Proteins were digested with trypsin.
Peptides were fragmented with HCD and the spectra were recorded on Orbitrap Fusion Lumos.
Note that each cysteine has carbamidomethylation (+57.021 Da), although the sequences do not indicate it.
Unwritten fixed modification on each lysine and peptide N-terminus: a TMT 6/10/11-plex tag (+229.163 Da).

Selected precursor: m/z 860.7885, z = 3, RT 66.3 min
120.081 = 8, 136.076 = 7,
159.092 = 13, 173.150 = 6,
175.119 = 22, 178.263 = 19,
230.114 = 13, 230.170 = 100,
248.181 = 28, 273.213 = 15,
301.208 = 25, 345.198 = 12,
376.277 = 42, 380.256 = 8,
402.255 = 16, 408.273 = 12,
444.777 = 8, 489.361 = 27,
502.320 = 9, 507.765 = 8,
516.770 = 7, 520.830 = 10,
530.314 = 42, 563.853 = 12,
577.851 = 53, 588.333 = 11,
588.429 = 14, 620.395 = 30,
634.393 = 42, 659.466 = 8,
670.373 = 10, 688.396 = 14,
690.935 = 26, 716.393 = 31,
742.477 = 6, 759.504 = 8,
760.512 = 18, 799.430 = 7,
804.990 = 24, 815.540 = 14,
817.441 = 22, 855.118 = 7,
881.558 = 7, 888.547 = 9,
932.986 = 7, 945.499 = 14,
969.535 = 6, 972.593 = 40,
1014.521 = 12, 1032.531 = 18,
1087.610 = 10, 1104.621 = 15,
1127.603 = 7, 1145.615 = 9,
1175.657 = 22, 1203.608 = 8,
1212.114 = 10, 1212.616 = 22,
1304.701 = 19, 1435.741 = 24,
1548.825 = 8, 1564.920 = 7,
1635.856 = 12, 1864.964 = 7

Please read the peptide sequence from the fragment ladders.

Precursor m/z 860.7885, charge 3+, neutral mass 2579.344 Da.

y ladder, starting at 19.018 for water plus a proton, read from the C-terminus:
y1 175.119: +156.101 = R
y? 759.504: +584.385 = unidentified residues
y? 888.547: +129.043 = E
y? 1104.621: +216.074 = a mass that would fit D + T, or E + S
y? 1175.657: +71.036 = A
y? 1304.701: +129.044 = E
y? 1435.741: +131.040 = M
y? 1548.825: +113.084 = L/I
y? 1635.856: +87.031 = S
y? 1864.964: +229.108 = a mass that would fit Q + T
Last y ion to MH+: 715.39 = unidentified residues

b fragments, read from the N-terminus, starting with one proton (1.007):
b1 301.208: +300.201 = A with the terminal +229.16
b2 402.255: +101.047 = T
b3 530.314: +128.059 = Q
b4 716.393: +186.079 = W
b5 817.441: +101.048 = T
b6 945.499: +128.058 = Q
b7 1032.531: +87.032 = S
b8 1145.615: +113.084 = L/I

Together the steps give ATQWTQSLMEA{216.074}E{584.385}R, with each open stretch written as its mass. Each L may be isoleucine.

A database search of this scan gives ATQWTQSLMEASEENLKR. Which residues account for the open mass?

- SE: calculated 216.075, observed 216.074
- NLK[+229.1629]: calculated 584.385, observed 584.385
The whole peptide comes to 2579.342 Da, against 2579.344 measured.

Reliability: 0.99
Fragment annotation:
y1 +R: 175.119
y4 +NLK: 759.504
y4²⁺: 380.256
y5 +E: 888.547
y5²⁺: 444.777
y7 +SE: 1104.621
y8 +A: 1175.657
y8²⁺: 588.333
y9 +E: 1304.701
y10 +M: 1435.741
y11 +L: 1548.825
y12 +S: 1635.856
y14 +TQ: 1864.964
y14²⁺: 932.986
b1 +A: 301.208
b2 +T: 402.255
b3 +Q: 530.314
b4 +W: 716.393
b5 +T: 817.441
b6 +Q: 945.499
b7 +S: 1032.531
b8 +L: 1145.615
y4-NH3: 742.477
b5-H2O: 799.430
b7-H2O: 1014.521
b8-H2O: 1127.603
a1: 273.213
a3: 502.320
a4: 688.396
parent-NH3³⁺: 855.118
int(TQ): 230.114
imm. W: 159.092
tag ion: 230.170